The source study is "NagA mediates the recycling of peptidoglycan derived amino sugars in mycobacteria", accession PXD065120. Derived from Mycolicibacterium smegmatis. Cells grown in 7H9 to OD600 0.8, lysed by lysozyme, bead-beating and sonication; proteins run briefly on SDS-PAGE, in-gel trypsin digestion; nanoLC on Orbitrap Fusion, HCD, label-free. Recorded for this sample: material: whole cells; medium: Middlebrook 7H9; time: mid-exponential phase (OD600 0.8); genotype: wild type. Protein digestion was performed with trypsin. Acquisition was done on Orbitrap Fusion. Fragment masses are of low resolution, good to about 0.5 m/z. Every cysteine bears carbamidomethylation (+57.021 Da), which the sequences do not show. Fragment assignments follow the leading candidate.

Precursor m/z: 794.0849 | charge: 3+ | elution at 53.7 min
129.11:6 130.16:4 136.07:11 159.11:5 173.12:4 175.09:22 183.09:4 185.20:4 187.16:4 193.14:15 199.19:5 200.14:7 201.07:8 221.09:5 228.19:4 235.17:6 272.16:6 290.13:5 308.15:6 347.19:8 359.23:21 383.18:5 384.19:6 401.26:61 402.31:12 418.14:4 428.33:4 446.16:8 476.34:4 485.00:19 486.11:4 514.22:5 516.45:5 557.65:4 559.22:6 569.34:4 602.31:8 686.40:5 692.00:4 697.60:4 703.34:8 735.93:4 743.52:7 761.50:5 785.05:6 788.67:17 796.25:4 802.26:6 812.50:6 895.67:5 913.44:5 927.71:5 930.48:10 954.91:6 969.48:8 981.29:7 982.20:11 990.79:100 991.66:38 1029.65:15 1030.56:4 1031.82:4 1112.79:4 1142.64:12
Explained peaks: 129.11 a1 | 175.09 y1 | 383.18 y3-18 | 384.19 y3-17 | 401.26 y3 | 402.31 y3 M+1 | 428.33 b4 | 485.00 b9^2 | 569.34 y5-18 | 785.05 y14^2 | 802.26 y7 | 812.50 b8 | 927.71 y17^2 | 990.79 b19^2 | 1112.79 y21^2
Rank 1: RGITVLGDRPPMVSVTNADPER - 90%
Modified residues: none
Share of listed intensity explained: 42%
Backbone bonds with an ion: 8 of 21
From protein: Fatty acid synthase (MSMEI_4637, I7GCU8)
Protein positions: 196-217
Organism: Mycolicibacterium smegmatis
Observed mass: 2379.233 Da
Residues the ladder does not order: G2-T4, L6-D8, P10-V15, T16-D19, P20-E21